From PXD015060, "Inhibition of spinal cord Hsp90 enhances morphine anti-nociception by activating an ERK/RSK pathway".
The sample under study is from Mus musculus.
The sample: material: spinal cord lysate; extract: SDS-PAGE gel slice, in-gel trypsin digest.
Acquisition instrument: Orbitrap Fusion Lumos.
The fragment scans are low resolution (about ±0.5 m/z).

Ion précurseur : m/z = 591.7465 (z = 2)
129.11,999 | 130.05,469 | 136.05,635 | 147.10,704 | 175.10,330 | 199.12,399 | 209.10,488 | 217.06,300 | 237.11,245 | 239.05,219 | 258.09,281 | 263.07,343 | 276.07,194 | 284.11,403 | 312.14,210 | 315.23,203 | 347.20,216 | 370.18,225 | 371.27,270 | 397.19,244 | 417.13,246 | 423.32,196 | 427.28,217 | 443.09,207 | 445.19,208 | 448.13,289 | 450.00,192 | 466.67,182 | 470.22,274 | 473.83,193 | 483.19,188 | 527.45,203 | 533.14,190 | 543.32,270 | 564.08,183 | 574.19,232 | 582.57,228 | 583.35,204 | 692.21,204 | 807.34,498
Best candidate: M(+15.99)DIDEDTAEK (0.99)
PTMs: oxidation on M1
Calculated mass: 1181.4758 Da
Protein's organism: Mus musculus
Annotation:
ion	m/z
y(1)+	147.10
y(2)+	276.07
y(3)+	347.20
y(4)+	448.13
y(6)+	692.21
y(7)+	807.34
b(2)+	263.07
y(1)-H2O+	129.11